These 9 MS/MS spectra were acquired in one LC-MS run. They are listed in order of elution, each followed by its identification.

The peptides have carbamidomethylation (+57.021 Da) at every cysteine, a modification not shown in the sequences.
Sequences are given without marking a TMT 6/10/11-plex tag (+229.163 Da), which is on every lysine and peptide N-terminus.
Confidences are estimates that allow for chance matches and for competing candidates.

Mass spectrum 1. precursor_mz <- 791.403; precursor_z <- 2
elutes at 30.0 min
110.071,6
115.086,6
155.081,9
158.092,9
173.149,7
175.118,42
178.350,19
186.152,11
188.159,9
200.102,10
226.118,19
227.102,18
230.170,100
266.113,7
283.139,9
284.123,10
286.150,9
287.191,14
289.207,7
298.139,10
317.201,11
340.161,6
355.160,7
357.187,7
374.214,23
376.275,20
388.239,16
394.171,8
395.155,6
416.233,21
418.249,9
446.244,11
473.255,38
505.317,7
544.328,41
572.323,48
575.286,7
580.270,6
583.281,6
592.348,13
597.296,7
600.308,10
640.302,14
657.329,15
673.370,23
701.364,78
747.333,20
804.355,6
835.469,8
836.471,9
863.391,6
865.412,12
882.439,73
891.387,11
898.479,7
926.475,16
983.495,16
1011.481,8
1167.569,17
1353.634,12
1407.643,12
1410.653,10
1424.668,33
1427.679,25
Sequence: SEEGN[Deamidated]GSVSEK
Confidence: highly likely, 90%
Elemental formula: C59[13C]8H110N14[15N]2O27
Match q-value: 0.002
Observed mass: 1580.791 Da
Residues the ladder does not order: G4-N5
Peak assignments:
m/z 230.170: cleaved tag
m/z 289.207: a1+
m/z 317.201: b1+
m/z 376.275: y1+
m/z 418.249: a2+
m/z 446.244: b2+
m/z 505.317: y2+
m/z 575.286: b3+
m/z 592.348: y3+
m/z 747.333: b5+
m/z 804.355: b6+
m/z 835.469: y6+
m/z 863.391: a7+
m/z 891.387: b7+

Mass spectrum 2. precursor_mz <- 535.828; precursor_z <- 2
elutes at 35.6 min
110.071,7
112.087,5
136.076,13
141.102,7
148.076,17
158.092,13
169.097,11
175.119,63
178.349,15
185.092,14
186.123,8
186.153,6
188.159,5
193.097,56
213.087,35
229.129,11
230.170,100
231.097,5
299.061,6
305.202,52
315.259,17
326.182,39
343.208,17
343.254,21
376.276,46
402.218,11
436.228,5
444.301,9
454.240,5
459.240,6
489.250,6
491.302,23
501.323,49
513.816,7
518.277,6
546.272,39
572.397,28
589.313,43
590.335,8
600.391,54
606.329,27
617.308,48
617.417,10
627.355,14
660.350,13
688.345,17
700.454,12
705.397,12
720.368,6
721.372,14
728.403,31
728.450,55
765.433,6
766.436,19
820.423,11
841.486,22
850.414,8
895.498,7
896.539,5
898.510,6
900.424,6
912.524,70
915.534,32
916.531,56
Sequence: LTGVQPAR
Confidence: almost certain, 99%
Elemental formula: C44[13C]4H84N13[15N]O13
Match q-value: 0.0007
Observed mass: 1069.641 Da
Specificity: one end was not made by the enzyme
Residues the ladder does not order: P6-A7
Peak assignments:
m/z 112.087: Imm-R-NH3
m/z 158.092: y1-NH3+
m/z 175.119: y1+
m/z 229.129: y2-NH3+
m/z 230.170: cleaved tag
m/z 315.259: a1+
m/z 326.182: y3-NH3+
m/z 343.208: y3+
m/z 343.254: b1+
m/z 444.301: b2+
m/z 454.240: y4-NH3+
m/z 501.323: b3+
m/z 572.397: a4+
m/z 600.391: b4+
m/z 627.355: y6+
m/z 700.454: a5+
m/z 728.403: y7+
m/z 728.450: b5+
m/z 896.539: b7+

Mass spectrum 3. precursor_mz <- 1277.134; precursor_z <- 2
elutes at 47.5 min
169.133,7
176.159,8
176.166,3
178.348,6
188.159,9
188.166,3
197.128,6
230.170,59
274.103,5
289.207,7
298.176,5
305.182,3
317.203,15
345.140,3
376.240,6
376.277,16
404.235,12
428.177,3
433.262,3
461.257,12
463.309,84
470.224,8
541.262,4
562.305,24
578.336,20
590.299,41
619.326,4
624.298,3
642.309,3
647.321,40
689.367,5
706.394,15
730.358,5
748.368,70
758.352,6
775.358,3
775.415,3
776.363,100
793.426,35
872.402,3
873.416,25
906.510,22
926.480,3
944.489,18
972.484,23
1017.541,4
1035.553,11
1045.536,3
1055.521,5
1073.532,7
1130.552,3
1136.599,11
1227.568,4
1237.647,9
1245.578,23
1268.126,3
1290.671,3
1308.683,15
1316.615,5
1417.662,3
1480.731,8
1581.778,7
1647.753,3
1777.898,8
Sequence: SSGEGEPVTGDATTELSQDSK
Confidence: almost certain, 99%
Elemental formula: C99[13C]8H175N25[15N]2O44
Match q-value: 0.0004
Observed mass: 2552.253 Da
Specificity: one end was not made by the enzyme
Residues the ladder does not order: none
Peak assignments:
m/z 169.133: internal PV-CO
m/z 197.128: internal PV
m/z 230.170: cleaved tag
m/z 274.103: internal SGE
m/z 289.207: a1+
m/z 298.176: internal PVT
m/z 317.203: b1+
m/z 345.140: internal TGDA
m/z 376.240: a2+
m/z 376.277: y1+
m/z 404.235: b2+
m/z 433.262: a3+
m/z 461.257: b3+
m/z 463.309: y2+
m/z 470.224: internal PVTGD
m/z 541.262: internal PVTGDA
m/z 562.305: a4+
m/z 578.336: y3+
m/z 590.299: b4+
m/z 619.326: a5+
m/z 647.321: b5+
m/z 689.367: y4-NH3+
m/z 706.394: y4+
m/z 748.368: a6+
m/z 758.352: b6-H2O+
m/z 775.415: y5-H2O+
m/z 776.363: b6+
m/z 793.426: y5+
m/z 873.416: b7+
m/z 906.510: y6+
m/z 944.489: a8+
m/z 972.484: b8+
m/z 1017.541: y7-H2O+
m/z 1035.553: y7+
m/z 1045.536: a9+
m/z 1055.521: b9-H2O+
m/z 1073.532: b9+
m/z 1130.552: b10+
m/z 1136.599: y8+
m/z 1227.568: b11-H2O+
m/z 1237.647: y9+
m/z 1245.578: b11+
m/z 1268.126: precursor-H2O++
m/z 1290.671: y10-H2O+
m/z 1308.683: y10+
m/z 1316.615: b12+
m/z 1417.662: b13+
m/z 1480.731: y12+
m/z 1581.778: y13+
m/z 1647.753: b15+
m/z 1777.898: y15+

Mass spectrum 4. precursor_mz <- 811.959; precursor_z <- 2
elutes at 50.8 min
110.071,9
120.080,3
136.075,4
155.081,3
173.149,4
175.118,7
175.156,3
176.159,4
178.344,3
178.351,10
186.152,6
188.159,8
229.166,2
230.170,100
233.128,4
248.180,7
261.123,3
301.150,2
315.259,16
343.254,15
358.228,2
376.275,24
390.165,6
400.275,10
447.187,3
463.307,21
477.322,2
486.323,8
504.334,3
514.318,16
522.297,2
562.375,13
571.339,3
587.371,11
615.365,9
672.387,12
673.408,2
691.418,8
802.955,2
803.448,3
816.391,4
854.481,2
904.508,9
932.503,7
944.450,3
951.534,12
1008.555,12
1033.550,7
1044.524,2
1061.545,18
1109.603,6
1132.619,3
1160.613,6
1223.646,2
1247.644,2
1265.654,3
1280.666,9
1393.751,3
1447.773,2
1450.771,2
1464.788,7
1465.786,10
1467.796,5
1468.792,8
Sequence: IGNTGPYEVSK
Confidence: almost certain, 99%
Elemental formula: C67[13C]8H121N15[15N]2O22
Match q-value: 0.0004
Observed mass: 1621.903 Da
Specificity: one end was not made by the enzyme
Residues the ladder does not order: none
Peak assignments:
m/z 136.075: Imm-Y
m/z 155.081: internal GP
m/z 230.170: cleaved tag
m/z 233.128: internal PY-CO
m/z 261.123: internal PY
m/z 315.259: a1+
m/z 343.254: b1+
m/z 376.275: y1+
m/z 390.165: internal PYE
m/z 400.275: b2+
m/z 447.187: internal GPYE
m/z 463.307: y2+
m/z 486.323: a3+
m/z 514.318: b3+
m/z 562.375: y3+
m/z 587.371: a4+
m/z 615.365: b4+
m/z 672.387: b5+
m/z 673.408: y4-H2O+
m/z 691.418: y4+
m/z 802.955: precursor-H2O++
m/z 803.448: precursor-NH3++
m/z 854.481: y5+
m/z 904.508: a7+
m/z 932.503: b7+
m/z 951.534: y6+
m/z 1008.555: y7+
m/z 1033.550: a8+
m/z 1044.524: b8-NH3+
m/z 1061.545: b8+
m/z 1109.603: y8+
m/z 1132.619: a9+
m/z 1160.613: b9+
m/z 1223.646: y9+
m/z 1247.644: b10+
m/z 1280.666: y10+

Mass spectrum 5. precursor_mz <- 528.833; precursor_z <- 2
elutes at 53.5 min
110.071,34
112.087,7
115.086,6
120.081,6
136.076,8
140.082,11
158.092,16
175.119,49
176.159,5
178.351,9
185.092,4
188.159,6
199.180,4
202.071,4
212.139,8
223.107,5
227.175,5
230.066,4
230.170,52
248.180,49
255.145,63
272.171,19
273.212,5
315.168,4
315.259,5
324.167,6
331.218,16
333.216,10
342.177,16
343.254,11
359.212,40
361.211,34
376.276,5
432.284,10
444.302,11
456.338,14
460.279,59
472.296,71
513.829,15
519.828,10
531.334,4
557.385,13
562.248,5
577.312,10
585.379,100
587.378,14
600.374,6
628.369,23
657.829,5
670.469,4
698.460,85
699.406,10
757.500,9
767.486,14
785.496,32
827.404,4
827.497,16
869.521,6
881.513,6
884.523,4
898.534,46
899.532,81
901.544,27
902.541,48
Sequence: ELILSPR
Confidence: almost certain, 98%
Elemental formula: C45[13C]4H86N11[15N]O13
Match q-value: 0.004
Observed mass: 1055.651 Da
Specificity: one end was not made by the enzyme
Residues the ladder does not order: none
Peak assignments:
m/z 112.087: Imm-R-NH3
m/z 158.092: y1-NH3+
m/z 175.119: y1+
m/z 185.092: internal SP
m/z 199.180: internal LI-CO
m/z 227.175: internal LI
m/z 230.170: cleaved tag
m/z 255.145: y2-NH3+
m/z 272.171: y2+
m/z 331.218: a1+
m/z 342.177: y3-NH3+
m/z 359.212: b1+
m/z 444.302: a2+
m/z 472.296: b2+
m/z 519.828: precursor-H2O++
m/z 557.385: a3+
m/z 585.379: b3+
m/z 670.469: a4+
m/z 698.460: b4+
m/z 757.500: a5+
m/z 767.486: b5-H2O+
m/z 785.496: b5+

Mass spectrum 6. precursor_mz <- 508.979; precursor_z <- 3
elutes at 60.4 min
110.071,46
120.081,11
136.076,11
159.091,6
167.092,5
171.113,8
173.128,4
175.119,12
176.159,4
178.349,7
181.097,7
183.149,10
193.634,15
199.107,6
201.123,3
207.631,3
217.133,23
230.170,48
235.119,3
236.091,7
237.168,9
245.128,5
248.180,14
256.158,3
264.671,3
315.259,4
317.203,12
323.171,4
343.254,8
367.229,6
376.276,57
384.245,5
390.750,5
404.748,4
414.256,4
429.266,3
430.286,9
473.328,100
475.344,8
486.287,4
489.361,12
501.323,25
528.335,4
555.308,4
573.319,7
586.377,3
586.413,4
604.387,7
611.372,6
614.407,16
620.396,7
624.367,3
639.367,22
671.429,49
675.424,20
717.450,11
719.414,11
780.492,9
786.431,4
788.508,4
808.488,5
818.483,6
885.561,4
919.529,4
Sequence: SPPQPLGELK isolated at M+1
Confidence: almost certain, 99%
Elemental formula: C64[13C]8H120N14[15N]2O19
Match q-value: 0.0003
Observed mass: 1523.915 Da (M+1 peak)
Residues the ladder does not order: P3-Q4, G7-E8
Peak assignments:
m/z 230.170: cleaved tag
m/z 317.203: b1+
m/z 376.276: y1+
m/z 414.256: b2+
m/z 489.361: y2+
m/z 611.372: a4+
m/z 639.367: b4+
m/z 675.424: y4+
m/z 788.508: y5+
m/z 885.561: y6+

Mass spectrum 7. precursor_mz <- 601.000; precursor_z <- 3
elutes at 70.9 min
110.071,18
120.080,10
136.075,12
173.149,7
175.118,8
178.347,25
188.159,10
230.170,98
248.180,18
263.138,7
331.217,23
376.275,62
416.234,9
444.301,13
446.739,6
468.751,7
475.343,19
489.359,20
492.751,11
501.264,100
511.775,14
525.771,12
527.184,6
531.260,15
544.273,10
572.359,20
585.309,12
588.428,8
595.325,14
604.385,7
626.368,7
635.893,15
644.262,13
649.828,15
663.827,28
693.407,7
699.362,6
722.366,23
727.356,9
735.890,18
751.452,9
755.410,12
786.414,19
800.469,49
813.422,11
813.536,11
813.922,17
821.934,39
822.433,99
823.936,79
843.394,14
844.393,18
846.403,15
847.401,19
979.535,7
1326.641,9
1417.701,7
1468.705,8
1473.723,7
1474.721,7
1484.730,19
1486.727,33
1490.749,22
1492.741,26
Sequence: TLQLDNNFEVK and a sodium ion in place of a proton (+21.982 Da), position not fixed by the fragments
Confidence: highly likely, 90%
Observed mass: 1799.978 Da
Peak assignments:
m/z 120.080: Imm-F
m/z 230.170: cleaved tag
m/z 331.217: b1+
m/z 376.275: y1+
m/z 444.301: b2+
m/z 475.343: y2+
m/z 572.359: b3+
m/z 595.325: precursor-NH3+++
m/z 604.385: y3+
m/z 735.890: y10++
m/z 751.452: y4+
m/z 979.535: y6+
m/z 1326.641: b9+

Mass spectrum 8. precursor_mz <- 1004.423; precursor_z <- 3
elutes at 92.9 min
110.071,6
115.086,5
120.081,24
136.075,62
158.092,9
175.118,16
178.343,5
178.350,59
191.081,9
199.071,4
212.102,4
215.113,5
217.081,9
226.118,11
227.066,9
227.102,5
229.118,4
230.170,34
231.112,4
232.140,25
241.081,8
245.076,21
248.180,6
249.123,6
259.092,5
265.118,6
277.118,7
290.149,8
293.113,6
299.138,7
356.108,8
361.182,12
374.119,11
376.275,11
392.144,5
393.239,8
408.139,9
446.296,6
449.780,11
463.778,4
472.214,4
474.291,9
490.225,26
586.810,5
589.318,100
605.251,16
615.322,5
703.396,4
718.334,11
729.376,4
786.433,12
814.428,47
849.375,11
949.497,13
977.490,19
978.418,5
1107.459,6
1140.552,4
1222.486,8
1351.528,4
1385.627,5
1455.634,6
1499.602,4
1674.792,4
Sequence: PFDPQYYEDEFEDEEMLDEEGR
Confidence: almost certain, 99%
Elemental formula: C129[13C]4H184N27[15N]O50S
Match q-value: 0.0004
Observed mass: 3010.247 Da
Residues the ladder does not order: P1-F2, P4-Q5, E8-F11
Peak assignments:
m/z 120.081: Imm-F
m/z 136.075: Imm-Y
m/z 158.092: y1-NH3+
m/z 175.118: y1+
m/z 215.113: y2-NH3+
m/z 217.081: internal ED-CO
m/z 226.118: internal PQ
m/z 227.066: internal ED-H2O
m/z 229.118: internal LD
m/z 230.170: cleaved tag
m/z 232.140: y2+
m/z 241.081: internal EE-H2O
m/z 245.076: internal ED
m/z 249.123: internal EF-CO
m/z 259.092: internal EE
m/z 265.118: internal YE-CO
m/z 277.118: internal EF
m/z 293.113: internal YE
m/z 356.108: internal EDE-H2O
m/z 361.182: y3+
m/z 374.119: internal EDE
m/z 392.144: internal DEF
m/z 408.139: internal YED
m/z 446.296: a2+
m/z 472.214: y4-H2O+
m/z 474.291: b2+
m/z 490.225: y4+
m/z 589.318: b3+
m/z 605.251: y5+
m/z 718.334: y6+
m/z 786.433: a5+
m/z 814.428: b5+
m/z 849.375: y7+
m/z 949.497: a6+
m/z 977.490: b6+
m/z 978.418: y8+
m/z 1107.459: y9+
m/z 1140.552: b7+
m/z 1222.486: y10+
m/z 1351.528: y11+

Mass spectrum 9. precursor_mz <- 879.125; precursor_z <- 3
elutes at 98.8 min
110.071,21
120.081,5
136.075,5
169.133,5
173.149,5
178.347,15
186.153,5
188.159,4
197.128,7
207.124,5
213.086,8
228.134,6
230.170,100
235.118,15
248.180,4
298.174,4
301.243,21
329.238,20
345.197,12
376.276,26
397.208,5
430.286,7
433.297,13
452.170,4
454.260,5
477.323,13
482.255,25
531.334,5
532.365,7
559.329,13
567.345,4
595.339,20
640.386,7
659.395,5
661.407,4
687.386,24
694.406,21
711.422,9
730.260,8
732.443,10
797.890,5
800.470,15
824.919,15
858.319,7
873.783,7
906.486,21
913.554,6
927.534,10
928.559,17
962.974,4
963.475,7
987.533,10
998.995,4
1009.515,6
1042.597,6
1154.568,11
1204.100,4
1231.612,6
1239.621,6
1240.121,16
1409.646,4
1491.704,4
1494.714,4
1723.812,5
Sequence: VTEQLIEAINNGDFEAYTK plus a sodium ion in place of a proton (+21.982 Da), site not determined
Confidence: highly likely, 90%
Observed mass: 2634.353 Da
Peak assignments:
m/z 120.081: Imm-F
m/z 136.075: Imm-Y
m/z 230.170: cleaved tag
m/z 301.243: a1+
m/z 329.238: b1+
m/z 376.276: y1+
m/z 430.286: b2+
m/z 477.323: y2+
m/z 531.334: a3+
m/z 559.329: b3+
m/z 640.386: y3+
m/z 659.395: a4+
m/z 687.386: b4+
m/z 711.422: y4+
m/z 800.470: b5+
m/z 913.554: b6+
m/z 987.533: y6+
m/z 1042.597: b7+
m/z 1409.646: y10+

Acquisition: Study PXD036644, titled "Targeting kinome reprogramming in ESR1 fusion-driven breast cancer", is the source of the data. The study's record names Homo sapiens and Mus musculus. The study profiles proteome, phosphoproteome and enriched kinome of estrogen receptor-positive breast cancer patient-derived xenograft tumors, including ESR1 fusion-driven models, to find kinase reprogramming that could be targeted. Tumors were compared in multiplexed TMT experiments with deep fractionation and by targeted kinobead assays. Sample details: material: patient-derived xenograft tumor; clinical group: ER-positive breast cancer; fraction: 04. Digestion enzyme: trypsin. Recorded with HCD fragmentation (instrument: LTQ Orbitrap).